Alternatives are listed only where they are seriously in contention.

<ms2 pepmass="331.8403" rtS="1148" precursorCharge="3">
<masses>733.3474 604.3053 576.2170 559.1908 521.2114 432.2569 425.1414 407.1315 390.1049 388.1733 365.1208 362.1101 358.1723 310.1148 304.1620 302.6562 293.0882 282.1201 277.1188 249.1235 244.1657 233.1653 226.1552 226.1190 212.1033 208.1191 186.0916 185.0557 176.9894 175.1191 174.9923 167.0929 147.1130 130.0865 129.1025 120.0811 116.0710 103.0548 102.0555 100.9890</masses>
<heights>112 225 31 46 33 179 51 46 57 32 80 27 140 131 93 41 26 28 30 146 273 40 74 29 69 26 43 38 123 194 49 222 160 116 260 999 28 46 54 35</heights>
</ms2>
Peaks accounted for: 175.12 [y1 +R], 304.16 [y2 +E], 432.26 [y3 +K], 604.31 [y5 +GD], 302.66 [y5++], 733.35 [y6 +E], 208.12 [y3-NH3++], 358.17 [y6-H2O++], 233.17 [a2], 249.12 [int FE-CO], 277.12 [int FE], 102.06 [immonium E], 120.08 [immonium F]
Likeliest peptide: LFEGDKER [very high]
Molecular formula: C43H68N12O15 | Theoretical neutral mass: 992.4927 Da | Matched intensity: 51% | Bond coverage: 5 of 7 | From protein: Glucose-6-phosphate isomerase (GPI, A0A9L0SXU9) | Taxon: Equus caballus | Order taken from the database: L1-F2, G4-D5

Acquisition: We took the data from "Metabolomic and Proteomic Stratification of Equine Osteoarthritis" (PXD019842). The sample was taken from Equus caballus. Experimental condition: material: synovial fluid; extract: native (no depletion). The sample was digested using trypsin. Instrument = Q Exactive.